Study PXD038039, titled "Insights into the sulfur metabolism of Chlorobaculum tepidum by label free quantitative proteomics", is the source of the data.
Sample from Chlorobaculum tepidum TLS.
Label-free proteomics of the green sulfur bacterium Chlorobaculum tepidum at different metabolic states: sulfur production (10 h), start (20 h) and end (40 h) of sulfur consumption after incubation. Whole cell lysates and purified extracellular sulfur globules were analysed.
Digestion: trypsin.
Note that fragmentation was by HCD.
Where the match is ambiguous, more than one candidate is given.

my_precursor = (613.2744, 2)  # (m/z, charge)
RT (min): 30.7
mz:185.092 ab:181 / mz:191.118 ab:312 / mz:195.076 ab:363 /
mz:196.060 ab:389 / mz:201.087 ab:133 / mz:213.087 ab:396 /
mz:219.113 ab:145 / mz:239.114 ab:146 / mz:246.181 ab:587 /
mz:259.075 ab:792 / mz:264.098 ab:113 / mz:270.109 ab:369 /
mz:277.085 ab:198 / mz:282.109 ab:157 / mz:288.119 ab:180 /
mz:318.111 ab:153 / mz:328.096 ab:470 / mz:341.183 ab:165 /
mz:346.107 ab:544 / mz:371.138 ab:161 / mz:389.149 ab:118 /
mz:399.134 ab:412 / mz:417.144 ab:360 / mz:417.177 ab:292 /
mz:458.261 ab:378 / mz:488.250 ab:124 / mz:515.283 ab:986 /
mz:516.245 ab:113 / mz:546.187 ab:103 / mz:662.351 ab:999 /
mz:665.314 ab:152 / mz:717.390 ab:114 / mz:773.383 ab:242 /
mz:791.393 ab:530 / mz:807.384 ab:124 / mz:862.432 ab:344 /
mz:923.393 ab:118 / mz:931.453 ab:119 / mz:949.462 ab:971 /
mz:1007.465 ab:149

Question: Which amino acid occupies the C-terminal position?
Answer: Residue: lysine (K).

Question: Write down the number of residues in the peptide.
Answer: A total of 11 residues.

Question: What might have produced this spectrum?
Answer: EM(+15.99)SAEFGPDVK
Certainty: very high
Next best: -

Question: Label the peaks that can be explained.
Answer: AE internal (201.087); b2-CH4SO (213.087); y2 (246.181); b2-H2O (259.075); GPD internal (270.109); b2 (277.085); SAE internal (288.119); b3-H2O (346.107); b4-H2O (417.144); FGPD internal (417.177); y4 (458.261); y5 (515.283); b5-H2O (546.187); y6 (662.351); y7-H2O (773.383); y7 (791.393); y8 (862.432); y9-H2O (931.453); y9 (949.462)